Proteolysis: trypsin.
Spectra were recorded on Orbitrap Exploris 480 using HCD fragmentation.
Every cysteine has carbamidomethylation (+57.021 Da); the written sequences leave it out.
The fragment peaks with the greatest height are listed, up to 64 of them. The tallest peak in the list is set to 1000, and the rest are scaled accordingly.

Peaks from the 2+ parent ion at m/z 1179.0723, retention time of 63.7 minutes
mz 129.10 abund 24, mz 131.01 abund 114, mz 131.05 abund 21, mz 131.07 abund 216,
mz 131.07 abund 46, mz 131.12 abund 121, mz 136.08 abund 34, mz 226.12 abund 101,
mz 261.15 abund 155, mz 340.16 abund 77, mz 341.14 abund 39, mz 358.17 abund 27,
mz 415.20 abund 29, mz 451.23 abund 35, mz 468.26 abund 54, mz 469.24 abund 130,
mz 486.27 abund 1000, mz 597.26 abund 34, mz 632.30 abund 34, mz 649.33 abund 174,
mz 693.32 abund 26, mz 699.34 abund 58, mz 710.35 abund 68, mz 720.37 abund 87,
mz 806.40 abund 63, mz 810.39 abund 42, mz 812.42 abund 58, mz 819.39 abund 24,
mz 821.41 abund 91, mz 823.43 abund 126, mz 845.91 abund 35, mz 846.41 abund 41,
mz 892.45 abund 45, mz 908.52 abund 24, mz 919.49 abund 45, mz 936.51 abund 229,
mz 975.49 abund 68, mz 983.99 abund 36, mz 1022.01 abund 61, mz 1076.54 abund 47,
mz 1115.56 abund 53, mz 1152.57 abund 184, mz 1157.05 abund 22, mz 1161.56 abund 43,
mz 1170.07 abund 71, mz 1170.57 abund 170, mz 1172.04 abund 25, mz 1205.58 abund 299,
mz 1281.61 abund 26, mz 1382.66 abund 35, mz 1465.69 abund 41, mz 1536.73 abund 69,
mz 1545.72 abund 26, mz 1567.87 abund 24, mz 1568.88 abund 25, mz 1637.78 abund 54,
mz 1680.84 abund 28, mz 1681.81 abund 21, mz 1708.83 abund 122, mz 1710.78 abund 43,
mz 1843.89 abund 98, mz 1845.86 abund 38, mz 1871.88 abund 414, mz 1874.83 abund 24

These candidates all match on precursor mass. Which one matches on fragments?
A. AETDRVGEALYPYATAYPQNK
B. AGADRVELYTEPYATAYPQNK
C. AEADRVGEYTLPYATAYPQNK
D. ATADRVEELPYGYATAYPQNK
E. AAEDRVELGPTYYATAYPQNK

The answer is AGADRVELYTEPYATAYPQNK, option B.

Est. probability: 99%
Explained peaks: 129.10 [y1-H2O] | 136.08 [imm(Y)] | 226.12 [PQ internal] | 261.15 [y2] | 340.16 [PQN internal] | 468.26 [y4-H2O] | 469.24 [y4-NH3] | 486.27 [y4] | 632.30 [y5-NH3] | 649.33 [y5] | 699.34 [b7] | 720.37 [y6] | 810.39 [b15-H2O++] | 812.42 [b8] | 819.39 [b15++] | 821.41 [y7] | 845.91 [b16-H2O++] | 846.41 [b16-H2O++ 13C] | 892.45 [y8] | 975.49 [b9] | 1022.01 [y17++] | 1076.54 [b10] | 1152.57 [y10] | 1170.07 [parent-H2O++] | 1170.57 [parent-H2O++ 13C] | 1205.58 [b11] | 1281.61 [y11] | 1382.66 [y12] | 1465.69 [b13] | 1536.73 [b14] | 1545.72 [y13] | 1637.78 [b15] | 1708.83 [b16] | 1843.89 [a17] | 1871.88 [b17]